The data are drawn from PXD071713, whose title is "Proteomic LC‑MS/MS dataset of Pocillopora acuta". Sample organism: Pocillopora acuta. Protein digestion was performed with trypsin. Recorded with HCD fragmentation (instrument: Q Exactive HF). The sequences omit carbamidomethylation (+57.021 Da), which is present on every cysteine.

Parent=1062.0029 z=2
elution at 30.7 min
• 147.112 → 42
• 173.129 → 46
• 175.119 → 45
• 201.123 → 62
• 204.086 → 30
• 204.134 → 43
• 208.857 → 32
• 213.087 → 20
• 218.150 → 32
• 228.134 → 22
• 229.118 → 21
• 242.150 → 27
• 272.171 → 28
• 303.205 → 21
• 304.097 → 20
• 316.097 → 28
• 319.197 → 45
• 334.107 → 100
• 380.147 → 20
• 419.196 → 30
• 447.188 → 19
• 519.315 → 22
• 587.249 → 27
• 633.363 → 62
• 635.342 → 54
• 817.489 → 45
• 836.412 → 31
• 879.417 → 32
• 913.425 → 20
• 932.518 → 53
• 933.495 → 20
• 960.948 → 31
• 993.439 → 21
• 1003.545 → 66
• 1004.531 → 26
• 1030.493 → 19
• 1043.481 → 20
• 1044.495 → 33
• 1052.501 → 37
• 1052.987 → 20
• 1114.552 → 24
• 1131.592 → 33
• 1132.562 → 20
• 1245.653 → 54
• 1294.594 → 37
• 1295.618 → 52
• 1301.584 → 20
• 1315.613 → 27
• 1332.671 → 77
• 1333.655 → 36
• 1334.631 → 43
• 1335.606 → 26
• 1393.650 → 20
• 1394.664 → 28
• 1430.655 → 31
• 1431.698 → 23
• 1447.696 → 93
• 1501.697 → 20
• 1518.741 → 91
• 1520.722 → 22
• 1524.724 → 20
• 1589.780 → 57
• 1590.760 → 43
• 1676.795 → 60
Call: MSDLSAADSNQADALNSLTAK (prob. 0.99)
Modified residues: none | Explained intensity: 53% | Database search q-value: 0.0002 | Protein match: Annexin (PMEA_00013081, A0AAU9WXR4) | Observed mass: 2121.991 Da | Order not shown by the fragments: M1-D3, A14-L15, S17-L18
Annotation:
• 147.112 → 42 y(1)+
• 173.129 → 46 ?
• 175.119 → 45 ?
• 201.123 → 62 y(2)-NH3+
• 204.086 → 30 ?
• 204.134 → 43 ?
• 208.857 → 32 ?
• 213.087 → 20 ?
• 218.150 → 32 y(2)+
• 228.134 → 22 internal LN
• 229.118 → 21 internal DL
• 242.150 → 27 ?
• 272.171 → 28 ?
• 303.205 → 21 ?
• 304.097 → 20 ?
• 316.097 → 28 b(3)-H2O+
• 319.197 → 45 y(3)+
• 334.107 → 100 b(3)+
• 380.147 → 20 ?
• 419.196 → 30 a(4)+
• 447.188 → 19 b(4)+
• 519.315 → 22 y(5)+
• 587.249 → 27 b(6)-H2O+
• 633.363 → 62 y(6)+
• 635.342 → 54 ?
• 817.489 → 45 y(8)+
• 836.412 → 31 ?
• 879.417 → 32 ?
• 913.425 → 20 ?
• 932.518 → 53 y(9)+
• 933.495 → 20 ?
• 960.948 → 31 ?
• 993.439 → 21 ?
• 1003.545 → 66 y(10)+
• 1004.531 → 26 ?
• 1030.493 → 19 ?
• 1043.481 → 20 ?
• 1044.495 → 33 ?
• 1052.501 → 37 ?
• 1052.987 → 20 precursor-H2O++
• 1114.552 → 24 y(11)-NH3+
• 1131.592 → 33 y(11)+
• 1132.562 → 20 ?
• 1245.653 → 54 y(12)+
• 1294.594 → 37 ?
• 1295.618 → 52 ?
• 1301.584 → 20 ?
• 1315.613 → 27 ?
• 1332.671 → 77 y(13)+
• 1333.655 → 36 ?
• 1334.631 → 43 ?
• 1335.606 → 26 ?
• 1393.650 → 20 ?
• 1394.664 → 28 ?
• 1430.655 → 31 y(14)-NH3+
• 1431.698 → 23 ?
• 1447.696 → 93 y(14)+
• 1501.697 → 20 y(15)-NH3+
• 1518.741 → 91 y(15)+
• 1520.722 → 22 ?
• 1524.724 → 20 ?
• 1589.780 → 57 y(16)+
• 1590.760 → 43 ?
• 1676.795 → 60 y(17)+